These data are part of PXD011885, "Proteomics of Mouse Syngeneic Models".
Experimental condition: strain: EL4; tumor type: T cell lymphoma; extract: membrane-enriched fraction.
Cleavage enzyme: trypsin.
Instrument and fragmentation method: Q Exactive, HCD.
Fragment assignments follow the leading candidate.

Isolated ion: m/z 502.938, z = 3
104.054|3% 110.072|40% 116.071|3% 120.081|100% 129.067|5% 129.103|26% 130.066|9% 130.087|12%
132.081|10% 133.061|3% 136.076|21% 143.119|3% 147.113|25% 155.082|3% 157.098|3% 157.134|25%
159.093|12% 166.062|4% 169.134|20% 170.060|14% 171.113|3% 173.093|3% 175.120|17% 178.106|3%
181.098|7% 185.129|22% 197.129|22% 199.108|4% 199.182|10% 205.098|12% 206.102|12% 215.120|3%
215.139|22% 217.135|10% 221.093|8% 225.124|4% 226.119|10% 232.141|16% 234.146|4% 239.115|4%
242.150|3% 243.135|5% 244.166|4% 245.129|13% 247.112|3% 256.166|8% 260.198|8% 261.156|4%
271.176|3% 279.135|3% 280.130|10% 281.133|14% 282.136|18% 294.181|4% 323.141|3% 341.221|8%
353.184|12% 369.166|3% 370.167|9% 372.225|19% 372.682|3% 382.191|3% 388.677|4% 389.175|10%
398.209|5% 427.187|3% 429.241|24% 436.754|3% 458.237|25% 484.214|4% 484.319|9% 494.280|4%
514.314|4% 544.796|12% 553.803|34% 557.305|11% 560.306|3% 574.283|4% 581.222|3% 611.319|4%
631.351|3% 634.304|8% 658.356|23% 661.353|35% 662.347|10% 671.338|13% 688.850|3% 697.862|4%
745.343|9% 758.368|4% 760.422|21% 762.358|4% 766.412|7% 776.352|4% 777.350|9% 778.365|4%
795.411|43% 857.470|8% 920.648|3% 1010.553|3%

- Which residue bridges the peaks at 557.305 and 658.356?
  The distance between the peaks is 101.051, which fits the residue mass of threonine (T), 101.048.

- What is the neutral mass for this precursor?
  The calculation (m/z − 1.00728) × 3 returns 1505.792 Da.

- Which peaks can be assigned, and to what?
  imm H (110.07) | a2 (157.13) | y1 (175.12) | y3++ (181.10) | b2 (185.13) | y2 (232.14) | y7++ (398.21) | y4 (458.24) | y10-H2O++ (544.80) | y10++ (553.80) | y5 (557.31) | y11++ (611.32) | y6 (658.36) | y13-NH3++ (688.85) | y7 (795.41)

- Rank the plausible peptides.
  IATDPTIHTVPEGR
Confidence: 99%

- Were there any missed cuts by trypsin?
  No, none.

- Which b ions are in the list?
  b2.

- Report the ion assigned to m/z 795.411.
  The ion observed at m/z 795.411 is y7. It represents the last 7 residues (HTVPEGR), charge 1+.